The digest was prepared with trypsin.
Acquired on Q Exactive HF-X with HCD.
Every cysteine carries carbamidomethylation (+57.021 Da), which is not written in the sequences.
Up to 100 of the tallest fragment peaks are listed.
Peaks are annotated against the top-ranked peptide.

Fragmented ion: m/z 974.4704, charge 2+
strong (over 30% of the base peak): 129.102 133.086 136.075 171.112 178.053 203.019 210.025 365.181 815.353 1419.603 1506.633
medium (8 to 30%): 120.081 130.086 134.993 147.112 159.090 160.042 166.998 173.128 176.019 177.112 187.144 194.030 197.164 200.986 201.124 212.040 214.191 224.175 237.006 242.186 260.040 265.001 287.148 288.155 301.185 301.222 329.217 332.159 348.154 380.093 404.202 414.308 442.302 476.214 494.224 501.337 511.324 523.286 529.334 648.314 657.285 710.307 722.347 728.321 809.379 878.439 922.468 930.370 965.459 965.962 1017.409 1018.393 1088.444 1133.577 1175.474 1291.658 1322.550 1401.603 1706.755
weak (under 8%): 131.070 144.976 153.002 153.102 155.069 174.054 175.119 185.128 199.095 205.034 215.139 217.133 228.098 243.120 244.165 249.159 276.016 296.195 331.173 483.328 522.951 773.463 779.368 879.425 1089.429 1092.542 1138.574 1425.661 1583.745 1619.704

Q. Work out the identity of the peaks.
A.
y1 +K	147.11
y2 +W(diox)	365.18
y3 +E	494.22
y4 +Y	657.29
y5 +A	728.32
y6 +S	815.35
y7 +D	930.37
y8 +S	1017.41
y9 +A	1088.44
y10 +S	1175.47
y11 +F	1322.55
y12 +P	1419.60
y12++	710.31
y13 +S	1506.63
y14 +L	1619.70
y15 +S	1706.76
b2 +KI	242.19
b3 +S	329.22
b4 +L	442.30
b5 +S	529.33
b7 +PF	773.46
b11	1133.58
b13 +SA	1291.66
b15 +YE	1583.75
y1-H2O	129.10
y1-NH3	130.09
y2-NH3	348.15
y3-H2O	476.21
y12-H2O	1401.60
b2-H2O	224.18
b5-H2O	511.32
a2	214.19
a3	301.22
a4	414.31
a5	501.34
prec-H2O++	965.46
prec-NH3++	965.96
internal-IS-CO	173.13
internal-IS	201.12
internal-SLS	288.16
internal-SPF	332.16
imm F	120.08
imm Y	136.08
imm W	159.09

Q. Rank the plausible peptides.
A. KISLSPFSASDSAYEW(diox)K (high, 90%)

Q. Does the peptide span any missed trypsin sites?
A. The sequence shows 1: after K1.

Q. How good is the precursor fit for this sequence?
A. The calculated m/z comes out at 974.4704, for an error of 0.0 ppm.

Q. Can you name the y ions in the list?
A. y1, y2, y3, y4, y5, y6, y7, y8, y9, y10, y11, y12, y13, y14 and y15.

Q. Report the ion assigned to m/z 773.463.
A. m/z 773.463: b7, the first 7 residues (KISLSPF), charge 1+.